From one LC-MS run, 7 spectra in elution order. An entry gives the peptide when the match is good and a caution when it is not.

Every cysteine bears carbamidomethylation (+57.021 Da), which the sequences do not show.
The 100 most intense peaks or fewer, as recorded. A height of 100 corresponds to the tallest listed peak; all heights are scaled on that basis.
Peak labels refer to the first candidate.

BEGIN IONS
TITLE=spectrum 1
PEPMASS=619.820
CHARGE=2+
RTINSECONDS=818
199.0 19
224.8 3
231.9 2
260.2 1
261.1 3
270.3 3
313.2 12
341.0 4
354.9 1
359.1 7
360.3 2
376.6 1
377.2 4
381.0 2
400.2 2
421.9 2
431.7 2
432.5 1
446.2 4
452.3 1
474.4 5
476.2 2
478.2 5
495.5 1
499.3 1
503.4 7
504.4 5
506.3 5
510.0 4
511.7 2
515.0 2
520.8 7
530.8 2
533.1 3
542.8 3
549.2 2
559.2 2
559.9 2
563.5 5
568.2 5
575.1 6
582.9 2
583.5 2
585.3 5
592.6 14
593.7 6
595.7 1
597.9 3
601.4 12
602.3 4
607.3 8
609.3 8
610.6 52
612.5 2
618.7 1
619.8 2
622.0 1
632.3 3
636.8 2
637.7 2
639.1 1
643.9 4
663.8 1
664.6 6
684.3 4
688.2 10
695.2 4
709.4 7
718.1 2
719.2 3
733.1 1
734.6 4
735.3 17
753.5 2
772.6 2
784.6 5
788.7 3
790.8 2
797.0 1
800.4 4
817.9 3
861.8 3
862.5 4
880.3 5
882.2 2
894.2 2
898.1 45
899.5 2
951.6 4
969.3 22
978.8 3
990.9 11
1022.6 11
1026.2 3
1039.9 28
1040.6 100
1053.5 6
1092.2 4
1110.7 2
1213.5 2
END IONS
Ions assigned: 377.2: y3 +ETK, 506.3: y4 +E, 607.3: y5 +T, 735.3: y6 +Q, 898.1: y7 +Y, 969.3: y8 +A, 1040.6: y9 +A, 199.0: b2 +VV, 270.3: b3 +A, 632.3: b6 +AYQ, 862.5: b8 +TE, 880.3: y7-H2O, 1022.6: y9-H2O, 313.2: a4, 610.6: precursor-H2O++
ID: VVAAYQTEETK
Chance of being right: 99%
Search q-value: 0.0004; Precursor neutral mass: 1237.625 Da

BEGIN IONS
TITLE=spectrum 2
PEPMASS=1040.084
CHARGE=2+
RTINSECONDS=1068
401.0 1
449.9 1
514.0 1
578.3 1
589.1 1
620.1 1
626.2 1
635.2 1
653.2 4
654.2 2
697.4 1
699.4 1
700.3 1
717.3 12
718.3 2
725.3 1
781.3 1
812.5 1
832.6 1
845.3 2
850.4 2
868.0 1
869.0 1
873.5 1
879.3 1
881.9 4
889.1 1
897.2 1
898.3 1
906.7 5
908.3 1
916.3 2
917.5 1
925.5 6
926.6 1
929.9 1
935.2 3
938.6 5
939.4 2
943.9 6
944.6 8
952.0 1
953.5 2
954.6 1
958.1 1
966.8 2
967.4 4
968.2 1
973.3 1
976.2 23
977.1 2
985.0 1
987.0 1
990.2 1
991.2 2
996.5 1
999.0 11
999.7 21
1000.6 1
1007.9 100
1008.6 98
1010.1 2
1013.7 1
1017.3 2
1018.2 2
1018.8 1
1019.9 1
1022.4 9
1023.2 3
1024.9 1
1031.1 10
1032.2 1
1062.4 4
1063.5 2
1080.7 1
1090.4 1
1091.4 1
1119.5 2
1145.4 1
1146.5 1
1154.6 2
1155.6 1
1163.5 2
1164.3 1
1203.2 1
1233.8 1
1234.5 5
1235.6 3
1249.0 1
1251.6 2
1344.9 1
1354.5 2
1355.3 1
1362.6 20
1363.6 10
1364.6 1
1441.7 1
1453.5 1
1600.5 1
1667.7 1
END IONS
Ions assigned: 717.3: y7, 1154.6: y11, 925.5: b9, 1062.4: b10 +H, 1234.5: b12 +TA, 1362.6: b13 +K, 881.9: b17++, 938.6: b18++ +I, 1031.1: precursor-H2O++, 718.3: y7 isotope, 926.6: b9 isotope, 1063.5: b10 isotope, 1155.6: y11 isotope, 1235.6: b12 isotope, 1363.6: b13 isotope
ID: AANRVNVSIHTAKPGM(+15.99)VIGK
Chance of being right: 90%
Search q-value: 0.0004; Precursor neutral mass: 2078.153 Da

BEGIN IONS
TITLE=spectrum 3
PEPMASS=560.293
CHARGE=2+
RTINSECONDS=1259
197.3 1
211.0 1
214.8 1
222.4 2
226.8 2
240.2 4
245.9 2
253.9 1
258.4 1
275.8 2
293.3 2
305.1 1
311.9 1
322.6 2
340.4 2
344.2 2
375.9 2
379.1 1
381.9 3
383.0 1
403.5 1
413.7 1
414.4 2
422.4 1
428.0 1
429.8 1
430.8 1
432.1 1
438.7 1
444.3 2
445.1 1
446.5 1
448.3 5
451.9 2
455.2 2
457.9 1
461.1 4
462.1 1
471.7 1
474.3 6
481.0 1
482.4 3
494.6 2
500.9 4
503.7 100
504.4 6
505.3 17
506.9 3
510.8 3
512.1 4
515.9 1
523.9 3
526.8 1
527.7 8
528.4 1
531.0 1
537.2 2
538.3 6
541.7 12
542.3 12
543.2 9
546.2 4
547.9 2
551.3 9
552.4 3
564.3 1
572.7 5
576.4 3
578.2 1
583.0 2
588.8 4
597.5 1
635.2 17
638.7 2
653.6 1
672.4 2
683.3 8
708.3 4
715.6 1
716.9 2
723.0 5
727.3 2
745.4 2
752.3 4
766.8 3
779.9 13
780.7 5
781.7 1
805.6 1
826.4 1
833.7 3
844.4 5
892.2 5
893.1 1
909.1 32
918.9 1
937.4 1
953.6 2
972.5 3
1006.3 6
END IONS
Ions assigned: 723.0: y6, 779.9: y7 +G, 909.1: y8 +E, 455.2: y8++, 1006.3: y9 +P, 503.7: y9++, 892.2: y8-NH3, 551.3: precursor-H2O++, 893.1: y8-NH3 isotope
ID: LPEGFQTAEK
Chance of being right: 99%
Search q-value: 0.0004; Precursor neutral mass: 1118.571 Da

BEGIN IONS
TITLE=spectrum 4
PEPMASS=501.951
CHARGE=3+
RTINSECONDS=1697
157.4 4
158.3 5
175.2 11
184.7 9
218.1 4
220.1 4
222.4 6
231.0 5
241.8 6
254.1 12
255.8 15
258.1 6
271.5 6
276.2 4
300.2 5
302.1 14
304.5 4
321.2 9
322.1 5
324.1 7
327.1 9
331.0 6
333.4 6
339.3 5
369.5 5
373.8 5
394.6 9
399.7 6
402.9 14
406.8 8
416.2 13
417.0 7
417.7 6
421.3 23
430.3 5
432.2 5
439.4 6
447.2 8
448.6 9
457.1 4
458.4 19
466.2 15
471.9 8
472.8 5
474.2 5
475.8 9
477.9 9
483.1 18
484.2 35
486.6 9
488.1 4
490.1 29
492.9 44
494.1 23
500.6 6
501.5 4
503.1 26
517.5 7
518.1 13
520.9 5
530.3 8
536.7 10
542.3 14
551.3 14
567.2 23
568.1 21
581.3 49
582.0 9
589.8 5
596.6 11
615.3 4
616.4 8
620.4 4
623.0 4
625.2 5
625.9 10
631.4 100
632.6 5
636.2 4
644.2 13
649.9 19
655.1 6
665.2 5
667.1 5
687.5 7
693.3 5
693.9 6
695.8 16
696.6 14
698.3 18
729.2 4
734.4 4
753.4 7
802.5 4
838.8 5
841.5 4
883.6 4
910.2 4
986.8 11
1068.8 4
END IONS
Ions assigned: 175.2: y1 +R, 402.9: y3 +MP, 567.2: y10++, 695.8: y12++ +EK, 551.3: b10++, 542.3: b10-H2O++, 254.1: y2-H2O or y6+++, 518.1: y4 or b4, 631.4: y11++ or b5
ID: LEKFLGGIKDMPR
Chance of being right: 99%
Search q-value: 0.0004; Precursor neutral mass: 1502.831 Da

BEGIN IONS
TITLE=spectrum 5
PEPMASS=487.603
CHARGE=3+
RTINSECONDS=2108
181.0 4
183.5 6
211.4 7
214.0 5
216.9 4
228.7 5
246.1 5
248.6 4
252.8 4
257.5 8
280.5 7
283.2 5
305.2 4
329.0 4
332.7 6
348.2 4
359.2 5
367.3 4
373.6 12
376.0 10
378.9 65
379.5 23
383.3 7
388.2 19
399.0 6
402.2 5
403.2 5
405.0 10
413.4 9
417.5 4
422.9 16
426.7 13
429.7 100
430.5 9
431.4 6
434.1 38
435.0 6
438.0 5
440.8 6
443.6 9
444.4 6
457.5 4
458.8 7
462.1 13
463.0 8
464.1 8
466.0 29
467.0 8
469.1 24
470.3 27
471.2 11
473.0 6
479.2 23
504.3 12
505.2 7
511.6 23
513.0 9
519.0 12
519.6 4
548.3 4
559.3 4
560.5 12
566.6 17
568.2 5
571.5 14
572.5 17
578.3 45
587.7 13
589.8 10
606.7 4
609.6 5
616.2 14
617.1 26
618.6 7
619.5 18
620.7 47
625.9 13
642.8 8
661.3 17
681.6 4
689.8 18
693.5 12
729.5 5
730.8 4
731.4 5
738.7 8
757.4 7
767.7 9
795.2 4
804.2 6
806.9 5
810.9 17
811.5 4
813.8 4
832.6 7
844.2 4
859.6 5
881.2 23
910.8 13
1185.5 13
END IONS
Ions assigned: 504.3: y4, 731.4: b6, 479.2: b8++ +IL, 587.7: b10++ +DT, 383.3: b3-H2O, 470.3: b8-H2O++, 578.3: b10-H2O++, 422.9: b7++ or y7++, 617.1: b5 or y5
ID: MLRTDNILDTIR
Chance of being right: 70%
Precursor neutral mass: 1459.787 Da

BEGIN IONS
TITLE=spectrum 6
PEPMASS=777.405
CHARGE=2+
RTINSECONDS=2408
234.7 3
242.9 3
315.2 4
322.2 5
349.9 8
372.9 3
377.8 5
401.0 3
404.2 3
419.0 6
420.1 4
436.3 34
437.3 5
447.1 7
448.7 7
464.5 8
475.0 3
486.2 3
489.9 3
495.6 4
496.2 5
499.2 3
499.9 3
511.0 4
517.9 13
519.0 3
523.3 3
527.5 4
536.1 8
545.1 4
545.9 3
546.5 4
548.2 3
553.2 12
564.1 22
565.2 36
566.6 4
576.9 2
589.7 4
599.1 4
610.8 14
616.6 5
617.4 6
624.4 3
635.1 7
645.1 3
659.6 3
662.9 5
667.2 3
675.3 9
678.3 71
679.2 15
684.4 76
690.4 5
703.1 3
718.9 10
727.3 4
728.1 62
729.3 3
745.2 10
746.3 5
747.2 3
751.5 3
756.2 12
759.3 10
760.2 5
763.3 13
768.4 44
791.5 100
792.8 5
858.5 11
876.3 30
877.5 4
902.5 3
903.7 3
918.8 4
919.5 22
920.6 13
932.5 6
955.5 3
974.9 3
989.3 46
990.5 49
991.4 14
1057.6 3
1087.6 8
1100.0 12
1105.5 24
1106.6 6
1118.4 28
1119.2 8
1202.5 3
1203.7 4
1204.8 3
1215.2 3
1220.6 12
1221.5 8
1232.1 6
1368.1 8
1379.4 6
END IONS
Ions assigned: 322.2: y2 +FR, 436.3: y3 +N, 565.2: y4 +E, 678.3: y5 +L, 791.5: y6 +L, 919.5: y7 +K, 990.5: y8 +A, 1105.5: y9 +D, 553.2: y9++, 1220.6: y10 +D, 610.8: y10++, 684.4: y11++ +F, 728.1: y12++ +S, 564.1: b5, 763.3: b7 +AK, 876.3: b8 +L, 989.3: b9 +L, 1118.4: b10 +E, 548.2: y4-NH3, 1202.5: y10-H2O, 675.3: y11-H2O++, 718.9: y12-H2O++, 745.2: b7-H2O, 536.1: a5, 768.4: precursor-H2O++, 437.3: y3 isotope, 679.2: y5 isotope, 877.5: b8 isotope, 920.6: y7 isotope, 991.4: y8 isotope, 1106.6: y9 isotope, 1221.5: y10 isotope
ID: VSFDDAKLLENFR
Chance of being right: 99%
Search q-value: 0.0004; Precursor neutral mass: 1552.795 Da

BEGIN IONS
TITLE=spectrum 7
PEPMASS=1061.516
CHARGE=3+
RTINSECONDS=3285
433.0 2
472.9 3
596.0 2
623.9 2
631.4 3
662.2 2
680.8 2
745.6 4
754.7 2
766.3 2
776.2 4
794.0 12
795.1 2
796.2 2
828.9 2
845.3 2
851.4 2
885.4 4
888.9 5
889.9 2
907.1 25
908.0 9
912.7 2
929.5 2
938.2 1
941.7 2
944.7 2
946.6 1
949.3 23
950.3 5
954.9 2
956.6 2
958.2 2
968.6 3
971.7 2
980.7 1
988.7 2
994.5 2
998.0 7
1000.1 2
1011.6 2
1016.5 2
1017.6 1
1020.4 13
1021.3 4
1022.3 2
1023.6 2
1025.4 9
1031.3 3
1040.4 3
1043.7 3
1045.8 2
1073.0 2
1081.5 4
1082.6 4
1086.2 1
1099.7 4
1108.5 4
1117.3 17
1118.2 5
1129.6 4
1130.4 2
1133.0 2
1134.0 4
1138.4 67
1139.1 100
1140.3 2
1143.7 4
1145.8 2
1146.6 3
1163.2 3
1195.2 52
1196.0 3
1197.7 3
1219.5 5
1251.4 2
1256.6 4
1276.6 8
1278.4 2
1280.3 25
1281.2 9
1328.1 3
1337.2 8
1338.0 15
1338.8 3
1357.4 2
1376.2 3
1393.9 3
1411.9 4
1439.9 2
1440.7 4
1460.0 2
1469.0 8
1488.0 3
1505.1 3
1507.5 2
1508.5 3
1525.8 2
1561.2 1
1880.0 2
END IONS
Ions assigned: 631.4: y5, 949.3: y8 +GM(+15.99)N, 1020.4: y9 +A, 998.0: y18++, 1138.4: y21++ +PAL, 1195.2: y22++ +I, 1280.3: y24++ +GL, 1338.0: y25++ +D, 794.0: b7, 907.1: b8 +I, 1025.4: b19++, 1117.3: b21++ +IA, 1219.5: b23++ +GM(+15.99), 1276.6: b24++ +N, 776.2: b7-H2O, 795.1: b7 isotope, 908.0: b8 isotope, 950.3: y8 isotope, 1021.3: y9 isotope
ID: DMDFDGLIPALSTGKIDM(+15.99)IIAGM(+15.99)NPTEER
Chance of being right: 99%
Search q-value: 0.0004; Precursor neutral mass: 3181.526 Da

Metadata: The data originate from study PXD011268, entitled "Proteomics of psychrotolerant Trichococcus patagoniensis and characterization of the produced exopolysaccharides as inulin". The sample was sourced from Trichococcus patagoniensis. The sample: strain: DSM 18806T; material: cells; treatment: growth at 30 °C; extract: French press lysate, in-gel tryptic digest; fraction: gel slice c. The digesting enzyme was trypsin. Precursors were fragmented using CID; instrument: LTQ Orbitrap. MS2 resolution: low (0.5 m/z tolerance).